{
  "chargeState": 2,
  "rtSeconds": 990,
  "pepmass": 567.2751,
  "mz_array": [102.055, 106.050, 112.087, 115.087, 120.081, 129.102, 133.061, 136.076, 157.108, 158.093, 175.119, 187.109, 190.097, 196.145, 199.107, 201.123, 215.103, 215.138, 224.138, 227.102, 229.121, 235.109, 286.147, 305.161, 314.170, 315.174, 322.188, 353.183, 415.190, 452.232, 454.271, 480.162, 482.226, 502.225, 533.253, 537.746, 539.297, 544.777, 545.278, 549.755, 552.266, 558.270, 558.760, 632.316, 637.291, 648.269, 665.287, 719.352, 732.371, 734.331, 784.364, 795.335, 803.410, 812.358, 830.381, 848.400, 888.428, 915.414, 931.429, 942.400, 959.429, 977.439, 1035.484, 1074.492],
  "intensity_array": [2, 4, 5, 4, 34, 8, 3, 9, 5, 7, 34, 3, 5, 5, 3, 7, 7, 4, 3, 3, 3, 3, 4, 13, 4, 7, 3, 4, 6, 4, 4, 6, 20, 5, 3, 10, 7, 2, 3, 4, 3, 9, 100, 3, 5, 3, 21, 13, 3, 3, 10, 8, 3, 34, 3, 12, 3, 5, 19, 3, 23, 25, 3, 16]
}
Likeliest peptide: REESYFFR - 99%
Mods: none | Chemical formula: C52H72N14O15 | Calculated mass: 1132.5302 Da | Matched intensity: 71% | Bonds covered: 7 of 7 | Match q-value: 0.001 | Protein: Methionine--tRNA ligase (metG, A0A1M6HVC8) | Measured neutral mass: 1132.536 Da | Cleavage: one end was not made by the enzyme | Order not fixed by the main ion series: none
Peak labels: p-NH3 2+ (558.760); imm F (120.081); y1 (175.119); b6 (812.358); y7 (977.439); b7 (959.429); b5 (665.287); a7 (931.429); y5 (719.352); y2-NH3 (305.161); y6 (848.400); a6 (784.364); p-H2O 2+ (558.270); imm Y (136.076); b6-NH3 (795.335); y1-NH3 (158.093); b3 (415.190); y1-H2O (157.108); imm R-NH3 (112.087); b4 (502.225); a5 (637.291); y3-NH3 (452.232); b2 (286.147); y4 (632.316); b7-NH3 (942.400); b5-NH3 (648.269); y2 (322.188); y6-H2O (830.381); imm E (102.055)

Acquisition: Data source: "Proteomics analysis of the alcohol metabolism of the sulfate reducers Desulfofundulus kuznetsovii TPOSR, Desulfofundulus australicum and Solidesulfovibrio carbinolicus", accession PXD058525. Conditions of this sample: organism: Desulfofundulus kuznetsovii; strain: TPOSR; material: cells; genotype: wild type; treatment: electron donor: lactate (control); dose: 20 mM; time: mid-exponential phase; setting: 55 °C. Protein digestion was performed with trypsin. The instrument was Orbitrap Exploris 480, and the fragmentation method was HCD.